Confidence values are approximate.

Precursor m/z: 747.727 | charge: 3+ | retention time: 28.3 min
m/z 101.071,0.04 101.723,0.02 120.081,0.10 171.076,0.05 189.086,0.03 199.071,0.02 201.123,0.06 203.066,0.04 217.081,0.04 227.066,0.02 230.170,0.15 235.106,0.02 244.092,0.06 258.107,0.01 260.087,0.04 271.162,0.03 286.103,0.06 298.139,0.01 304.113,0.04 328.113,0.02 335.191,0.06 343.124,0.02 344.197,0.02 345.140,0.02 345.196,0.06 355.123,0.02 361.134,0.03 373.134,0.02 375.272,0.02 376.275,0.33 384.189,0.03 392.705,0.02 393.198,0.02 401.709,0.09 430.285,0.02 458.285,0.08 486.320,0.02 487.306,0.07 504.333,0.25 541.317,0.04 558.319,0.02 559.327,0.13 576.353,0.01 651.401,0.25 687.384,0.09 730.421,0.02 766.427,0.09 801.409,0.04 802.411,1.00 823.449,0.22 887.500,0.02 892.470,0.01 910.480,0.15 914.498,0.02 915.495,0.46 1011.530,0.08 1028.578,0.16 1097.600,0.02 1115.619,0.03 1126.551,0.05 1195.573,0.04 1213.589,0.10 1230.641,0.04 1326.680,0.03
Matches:
  (tmt)-DLTQDIISDTSGDFQK(tmt), probability 0.99
Explained intensity: 88%; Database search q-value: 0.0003; Protein: Annexin (Q6QAZ9); Protein's organism: Gallus gallus; Neutral mass: 2240.159 Da; Order taken from the database: L2-T3
Ions assigned: imm. Q 101.071, imm. F 120.081, internal TS-H2O 171.076, internal TS 189.086, internal DT-H2O 199.071, internal IS 201.123, internal SD 203.066, internal DT 217.081, tag ion 230.170, internal QD 244.092, internal SGD 260.087, internal SDT-H2O 286.103, internal SDT 304.113, internal TQD 345.140, b1 345.196, internal DTSG 361.134, y1 376.275, a2 430.285, y2-H2O 486.320, y2-NH3 487.306, y2 504.333, b3-H2O 541.317, b3 559.327, y3 651.401, b4 687.384, y4 766.427, b5 802.411, y5 823.449, a6 887.500, y6-H2O 892.470, y6 910.480, b6 915.495, y7 1011.530, b7 1028.578, b8-H2O 1097.600, b8 1115.619, y8 1126.551, y9-H2O 1195.573, y9 1213.589, b9 1230.641, y10 1326.680

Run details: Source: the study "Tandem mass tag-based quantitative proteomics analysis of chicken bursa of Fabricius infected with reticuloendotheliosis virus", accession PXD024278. The sample material stems from Gallus gallus. Sample conditions: strain: specific-pathogen-free chicken; material: bursa of Fabricius; fraction: 5. For digestion, trypsin was used. These are HCD spectra acquired on Q Exactive Plus.